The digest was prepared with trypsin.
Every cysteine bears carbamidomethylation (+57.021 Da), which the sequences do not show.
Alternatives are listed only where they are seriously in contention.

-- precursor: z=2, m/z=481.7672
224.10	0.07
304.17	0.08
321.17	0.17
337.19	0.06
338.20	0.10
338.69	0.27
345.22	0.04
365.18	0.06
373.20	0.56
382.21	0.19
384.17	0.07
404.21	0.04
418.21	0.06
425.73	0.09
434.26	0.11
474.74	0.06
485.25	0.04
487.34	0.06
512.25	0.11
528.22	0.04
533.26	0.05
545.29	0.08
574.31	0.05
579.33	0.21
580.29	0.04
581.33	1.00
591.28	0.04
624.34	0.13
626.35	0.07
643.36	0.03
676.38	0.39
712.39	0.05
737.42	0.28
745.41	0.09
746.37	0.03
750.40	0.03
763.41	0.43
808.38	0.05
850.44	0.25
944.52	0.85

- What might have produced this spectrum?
  QPGVFLSSK (prob. 99%)

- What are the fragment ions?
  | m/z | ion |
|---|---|
| 304.17 | int. GVF |
| 321.17 | y3 |
| 365.18 | b4-NH3 |
| 382.21 | b4 |
| 434.26 | y4 |
| 512.25 | b5-NH3 |
| 581.33 | y5 |
| 737.42 | y7 |

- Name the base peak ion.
  The ion at m/z 581.33 is y5, corresponding to the last 5 residues (FLSSK), charge 1+.

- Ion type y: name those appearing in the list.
  y3, y4, y5 and y7.

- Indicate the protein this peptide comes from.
  40S ribosomal protein S11 (LOC104216457, A0A1U7VEL4, Nicotiana sylvestris), residues 12 to 20 (other genes whose proteins hold it: 3).

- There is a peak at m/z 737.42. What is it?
  m/z 737.42 is identified as y7, representing the last 7 residues (GVFLSSK), charge 1+.